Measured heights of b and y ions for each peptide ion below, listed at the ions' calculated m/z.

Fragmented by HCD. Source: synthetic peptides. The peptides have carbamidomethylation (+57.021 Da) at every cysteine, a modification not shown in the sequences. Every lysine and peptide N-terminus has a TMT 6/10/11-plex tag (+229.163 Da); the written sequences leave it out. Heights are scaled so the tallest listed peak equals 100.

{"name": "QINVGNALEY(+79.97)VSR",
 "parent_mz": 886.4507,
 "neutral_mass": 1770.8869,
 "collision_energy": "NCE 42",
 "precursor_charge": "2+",
 "ms2": [[175.119, 44, "y1"], [262.151, 17, "y2"], [358.229, 100, "b1"], [361.219, 8, "y3"], [471.313, 29, "b2"], [585.356, 49, "b3"], [604.249, 19, "y4"], [684.424, 15, "b4"], [733.292, 4, "y5"], [741.446, 10, "b5"], [855.489, 19, "b6"], [917.413, 8, "y7"], [926.526, 19, "b7"], [1031.456, 3, "y8"], [1039.610, 4, "b8"], [1088.477, 12, "y9"], [1168.652, 5, "b9"], [1301.589, 6, "y11"], [1414.673, 4, "y12"], [1597.782, 3, "b12"]]}